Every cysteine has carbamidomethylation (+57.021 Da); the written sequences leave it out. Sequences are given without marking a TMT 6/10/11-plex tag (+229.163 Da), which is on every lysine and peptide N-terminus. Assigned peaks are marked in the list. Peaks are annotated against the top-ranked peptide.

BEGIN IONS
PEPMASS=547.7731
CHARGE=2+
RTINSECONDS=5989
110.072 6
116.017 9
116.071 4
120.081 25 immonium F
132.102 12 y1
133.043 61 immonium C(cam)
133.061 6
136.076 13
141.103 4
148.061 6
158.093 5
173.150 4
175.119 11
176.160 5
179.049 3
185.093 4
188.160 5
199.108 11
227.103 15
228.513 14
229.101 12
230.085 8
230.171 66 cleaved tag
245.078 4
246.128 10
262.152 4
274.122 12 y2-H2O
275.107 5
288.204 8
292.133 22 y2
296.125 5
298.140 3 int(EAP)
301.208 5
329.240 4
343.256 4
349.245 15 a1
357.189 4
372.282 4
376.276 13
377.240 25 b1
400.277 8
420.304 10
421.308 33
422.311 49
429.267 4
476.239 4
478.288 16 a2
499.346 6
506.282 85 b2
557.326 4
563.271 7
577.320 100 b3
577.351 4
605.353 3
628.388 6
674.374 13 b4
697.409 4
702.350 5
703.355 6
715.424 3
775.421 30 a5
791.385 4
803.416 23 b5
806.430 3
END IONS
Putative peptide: FEAPECL [very high]
Modifications: only the fixed ones
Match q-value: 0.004
Neutral mass: 1093.532 Da
Order not shown by the fragments: none

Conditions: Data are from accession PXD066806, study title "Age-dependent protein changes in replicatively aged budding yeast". The sample analysed here came from Saccharomyces cerevisiae. The sample: strain: BY4743 (diploid); material: isolated nuclei. Enzyme used for proteolysis: trypsin. Source instrument: Q Exactive.